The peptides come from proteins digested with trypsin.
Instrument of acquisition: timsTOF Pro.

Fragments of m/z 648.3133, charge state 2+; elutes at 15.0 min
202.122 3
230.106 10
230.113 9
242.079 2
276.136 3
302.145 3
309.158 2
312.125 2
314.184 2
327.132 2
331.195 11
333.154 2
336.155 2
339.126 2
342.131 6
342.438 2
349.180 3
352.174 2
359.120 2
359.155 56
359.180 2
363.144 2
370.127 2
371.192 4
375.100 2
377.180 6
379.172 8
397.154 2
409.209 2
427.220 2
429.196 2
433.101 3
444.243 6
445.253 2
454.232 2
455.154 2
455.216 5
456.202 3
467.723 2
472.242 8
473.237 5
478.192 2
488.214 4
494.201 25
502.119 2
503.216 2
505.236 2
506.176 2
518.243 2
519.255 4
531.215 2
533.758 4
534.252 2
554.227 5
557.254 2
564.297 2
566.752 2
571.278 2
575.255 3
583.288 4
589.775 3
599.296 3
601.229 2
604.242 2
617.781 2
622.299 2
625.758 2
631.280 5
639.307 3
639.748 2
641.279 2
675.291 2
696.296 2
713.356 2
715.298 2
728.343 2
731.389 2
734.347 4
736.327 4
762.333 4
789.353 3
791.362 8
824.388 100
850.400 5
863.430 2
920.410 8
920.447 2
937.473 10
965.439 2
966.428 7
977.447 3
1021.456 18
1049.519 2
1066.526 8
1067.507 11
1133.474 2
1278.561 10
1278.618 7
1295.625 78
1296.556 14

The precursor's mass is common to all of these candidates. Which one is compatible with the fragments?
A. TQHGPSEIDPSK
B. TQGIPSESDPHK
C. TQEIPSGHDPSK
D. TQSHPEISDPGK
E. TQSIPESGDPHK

C.

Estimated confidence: very high, 99%
Identified fragments: a(2) at 202.12, b(2) at 230.11, y(3) at 331.20, b(3)-17 at 342.13, b(3) at 359.16, internal QEI at 371.19, internal PSGH at 379.17, internal EIPS at 427.22, y(4)-17 at 429.20, a(4) at 444.24, b(4)-18 at 454.23, b(4)-17 at 455.22, b(4) at 472.24, internal PSGHD at 494.20, y(10)(2+) at 533.76, b(11)-17(2+) at 566.75, b(11)(2+) at 575.26, y(5) at 583.29, y(6)-18 at 622.30, precursor-18(2+) at 639.31, b(7) at 713.36, y(8) at 824.39, b(8) at 850.40, y(9)-17 at 920.45, y(9) at 937.47, b(9) at 965.44, y(10) at 1066.53, precursor at 1295.63